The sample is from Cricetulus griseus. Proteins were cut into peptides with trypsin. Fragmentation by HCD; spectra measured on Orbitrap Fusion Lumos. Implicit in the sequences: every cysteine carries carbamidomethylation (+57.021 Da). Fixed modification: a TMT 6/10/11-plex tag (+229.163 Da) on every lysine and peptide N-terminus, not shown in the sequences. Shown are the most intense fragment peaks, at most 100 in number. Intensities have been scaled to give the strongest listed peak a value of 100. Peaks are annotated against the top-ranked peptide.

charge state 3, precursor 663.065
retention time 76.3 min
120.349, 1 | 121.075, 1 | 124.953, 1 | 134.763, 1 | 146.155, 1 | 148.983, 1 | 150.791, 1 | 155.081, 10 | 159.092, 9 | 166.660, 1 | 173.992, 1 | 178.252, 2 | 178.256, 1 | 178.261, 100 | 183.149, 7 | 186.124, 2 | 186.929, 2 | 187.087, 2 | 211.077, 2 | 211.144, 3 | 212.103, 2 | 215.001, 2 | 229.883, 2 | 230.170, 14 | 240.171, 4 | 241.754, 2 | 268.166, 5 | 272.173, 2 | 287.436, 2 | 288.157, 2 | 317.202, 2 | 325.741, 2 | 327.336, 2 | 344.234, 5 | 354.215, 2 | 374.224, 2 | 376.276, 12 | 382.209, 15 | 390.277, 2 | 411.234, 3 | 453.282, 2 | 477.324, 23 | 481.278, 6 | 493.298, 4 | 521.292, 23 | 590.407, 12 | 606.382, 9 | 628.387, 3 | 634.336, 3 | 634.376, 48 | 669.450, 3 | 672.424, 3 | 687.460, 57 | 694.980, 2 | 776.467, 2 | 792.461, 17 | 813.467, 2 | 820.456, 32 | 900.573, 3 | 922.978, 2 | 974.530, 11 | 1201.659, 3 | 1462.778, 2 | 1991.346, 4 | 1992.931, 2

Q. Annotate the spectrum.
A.
687.46	y4
634.38	b4
820.46	b5
477.32	y2
521.29	b3
792.46	a5
382.21	int(PGLN)
230.17	whole tag
376.28	y1
590.41	y3
974.53	b7
155.08	int(PG)
159.09	W immonium
606.38	a4
183.15	int(PL-CO)
481.28	int(PGLNV)
268.17	int(PGL)
344.23	y4^2+
493.30	a3
211.14	int(PL)
900.57	y6
669.45	y4-H2O
1201.66	b9
374.22	b2
317.20	b1

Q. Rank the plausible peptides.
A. SGFLWPGLNVPLTK [confident, 99%]

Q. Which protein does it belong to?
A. Small ribosomal subunit protein uS5m (Mrps5, G3H025), residues 138 to 151.

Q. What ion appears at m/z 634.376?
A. The ion b4 accounts for m/z 634.376: the first 4 residues (SGFL), charge 1+.